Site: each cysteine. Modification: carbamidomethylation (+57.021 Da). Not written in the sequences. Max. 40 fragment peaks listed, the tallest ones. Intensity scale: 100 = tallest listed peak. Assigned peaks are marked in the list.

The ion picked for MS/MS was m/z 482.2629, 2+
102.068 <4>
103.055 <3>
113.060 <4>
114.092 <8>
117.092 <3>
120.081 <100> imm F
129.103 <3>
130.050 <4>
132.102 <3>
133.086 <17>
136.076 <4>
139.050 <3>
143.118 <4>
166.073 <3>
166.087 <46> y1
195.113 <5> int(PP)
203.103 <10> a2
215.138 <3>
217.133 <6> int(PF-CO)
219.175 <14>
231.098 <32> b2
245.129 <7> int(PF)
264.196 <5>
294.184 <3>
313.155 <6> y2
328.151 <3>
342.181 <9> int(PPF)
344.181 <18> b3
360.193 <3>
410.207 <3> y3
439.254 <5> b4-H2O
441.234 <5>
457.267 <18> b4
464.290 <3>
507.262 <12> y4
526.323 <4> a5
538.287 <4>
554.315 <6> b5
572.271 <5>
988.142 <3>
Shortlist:
* TEILPPFF 0.99
Modified residues: none
Elemental formula: C49H70N8O12
Theoretical neutral mass: 962.5113 Da
Matched intensity: 71%
Backbone bonds with an ion: 6 of 7
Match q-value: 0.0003
Taxon: Homo sapiens
Observed mass: 962.511 Da
Termini: one end was not made by the enzyme
Order taken from the database: T1-E2

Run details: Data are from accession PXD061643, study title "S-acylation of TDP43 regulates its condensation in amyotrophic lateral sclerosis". The material is from Homo sapiens. Sample conditions: strain: SH-SY5Y; material: cells; genotype: TurboID-TDP43 wild type; extract: streptavidin pull-down. Protein digestion was performed with trypsin. Mass spectrometer Q Exactive, fragmentation HCD.